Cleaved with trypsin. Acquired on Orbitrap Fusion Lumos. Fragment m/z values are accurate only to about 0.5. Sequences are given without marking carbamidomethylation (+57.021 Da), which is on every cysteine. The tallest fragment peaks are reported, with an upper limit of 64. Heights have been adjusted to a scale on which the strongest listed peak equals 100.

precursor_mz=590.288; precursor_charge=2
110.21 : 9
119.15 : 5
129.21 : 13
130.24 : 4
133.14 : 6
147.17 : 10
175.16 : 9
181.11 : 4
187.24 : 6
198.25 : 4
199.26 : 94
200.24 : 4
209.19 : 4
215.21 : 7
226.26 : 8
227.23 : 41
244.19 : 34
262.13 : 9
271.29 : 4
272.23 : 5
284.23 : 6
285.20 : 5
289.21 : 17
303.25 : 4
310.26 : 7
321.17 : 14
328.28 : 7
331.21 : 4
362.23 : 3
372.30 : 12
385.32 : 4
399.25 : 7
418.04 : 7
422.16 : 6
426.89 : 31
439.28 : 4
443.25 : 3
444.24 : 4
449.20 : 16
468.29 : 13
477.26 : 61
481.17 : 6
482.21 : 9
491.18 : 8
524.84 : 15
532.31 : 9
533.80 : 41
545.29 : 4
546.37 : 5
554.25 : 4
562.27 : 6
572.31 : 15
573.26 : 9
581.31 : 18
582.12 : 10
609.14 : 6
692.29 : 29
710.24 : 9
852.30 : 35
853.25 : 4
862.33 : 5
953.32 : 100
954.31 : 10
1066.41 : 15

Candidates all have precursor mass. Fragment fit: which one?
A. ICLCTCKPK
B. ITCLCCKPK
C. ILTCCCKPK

C
In terms of matched b and y ions, the counts are 7 for A, 9 for B and 14 for C.

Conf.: confident
Interpreted peaks: 147.17 is y(1) | 244.19 is y(2) | 372.30 is y(3) | 532.31 is y(4) | 692.29 is y(5) | 852.30 is y(6) | 426.89 is y(6)^2+ | 953.32 is y(7) | 477.26 is y(7)^2+ | 1066.41 is y(8) | 533.80 is y(8)^2+ | 227.23 is b(2) | 328.28 is b(3) | 129.21 is y(1)-18 | 226.26 is y(2)-18 | 468.29 is y(7)-18^2+ | 524.84 is y(8)-18^2+ | 209.19 is b(2)-18 | 310.26 is b(3)-18 | 199.26 is a(2) | 581.31 is parent-18^2+ | 853.25 is y(6) iso1 | 954.31 is y(7) iso1